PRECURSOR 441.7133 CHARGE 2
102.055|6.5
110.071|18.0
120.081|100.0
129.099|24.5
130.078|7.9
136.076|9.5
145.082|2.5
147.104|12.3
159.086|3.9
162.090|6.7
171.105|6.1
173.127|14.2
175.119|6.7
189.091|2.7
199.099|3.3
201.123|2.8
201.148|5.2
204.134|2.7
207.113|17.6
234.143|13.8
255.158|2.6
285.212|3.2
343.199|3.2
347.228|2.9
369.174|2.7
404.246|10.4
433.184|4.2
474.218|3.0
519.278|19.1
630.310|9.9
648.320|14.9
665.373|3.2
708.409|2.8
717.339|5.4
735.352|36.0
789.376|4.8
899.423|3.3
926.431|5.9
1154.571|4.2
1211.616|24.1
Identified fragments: 234.143 = y2 | 347.228 = y3 | 404.246 = y4 | 519.278 = y5 | 648.320 = y6 | 735.352 = y7 | 630.310 = y6-H2O | 717.339 = y7-H2O | 207.113 = a2 | 173.127 = int(IS-CO) | 201.123 = int(IS) | 102.055 = immonium E | 120.081 = immonium F
ID: FSEN[+0.9840]GISK
Confidence: 99%
Modifications: deamidation on N4
Formula: C38H59N9O15
Theoretical neutral mass: 881.4131 Da
Error: -1.1 ppm
Backbone bonds with an ion: 6 of 7
Measured neutral mass: 881.412 Da

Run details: Enzyme used for proteolysis: trypsin.